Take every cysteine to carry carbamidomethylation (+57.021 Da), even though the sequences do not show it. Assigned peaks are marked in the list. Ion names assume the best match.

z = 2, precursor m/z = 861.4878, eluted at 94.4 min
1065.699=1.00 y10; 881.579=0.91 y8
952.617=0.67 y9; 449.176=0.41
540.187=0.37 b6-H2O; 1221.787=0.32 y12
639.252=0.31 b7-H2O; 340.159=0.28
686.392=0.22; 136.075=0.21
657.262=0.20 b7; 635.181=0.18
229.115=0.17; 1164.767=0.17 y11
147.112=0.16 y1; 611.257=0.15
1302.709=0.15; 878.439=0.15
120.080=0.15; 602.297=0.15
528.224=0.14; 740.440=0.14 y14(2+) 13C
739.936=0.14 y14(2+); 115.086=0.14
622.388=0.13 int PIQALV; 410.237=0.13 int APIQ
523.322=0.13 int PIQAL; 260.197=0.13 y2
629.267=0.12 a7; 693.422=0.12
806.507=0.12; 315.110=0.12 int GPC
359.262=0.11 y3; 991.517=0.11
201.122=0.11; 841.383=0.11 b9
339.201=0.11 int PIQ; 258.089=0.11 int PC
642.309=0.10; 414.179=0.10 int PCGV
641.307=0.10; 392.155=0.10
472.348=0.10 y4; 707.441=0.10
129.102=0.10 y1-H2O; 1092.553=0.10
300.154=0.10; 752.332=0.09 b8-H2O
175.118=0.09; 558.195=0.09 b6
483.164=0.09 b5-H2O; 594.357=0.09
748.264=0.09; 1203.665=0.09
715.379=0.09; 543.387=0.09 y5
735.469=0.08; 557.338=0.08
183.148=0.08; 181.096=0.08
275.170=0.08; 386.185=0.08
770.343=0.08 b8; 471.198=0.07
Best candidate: EGGPCGVLAPIQALVLK
Assignment confidence: 99%
PTMs: only the fixed ones
Chemical formula: C77H132N20O22S
Error: +3.8 ppm
Matched intensity: 58%
Cleavages seen: 11 of 16
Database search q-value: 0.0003
Measured neutral mass: 1720.961 Da
Order not fixed by the main ion series: E1-G3, P4-C5, P10-Q12

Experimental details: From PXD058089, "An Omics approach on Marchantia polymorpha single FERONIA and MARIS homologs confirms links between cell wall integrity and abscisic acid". The biological material was derived from Marchantia polymorpha. The peptides come from proteins digested with trypsin. Instrument and fragmentation method: Q Exactive Plus, HCD.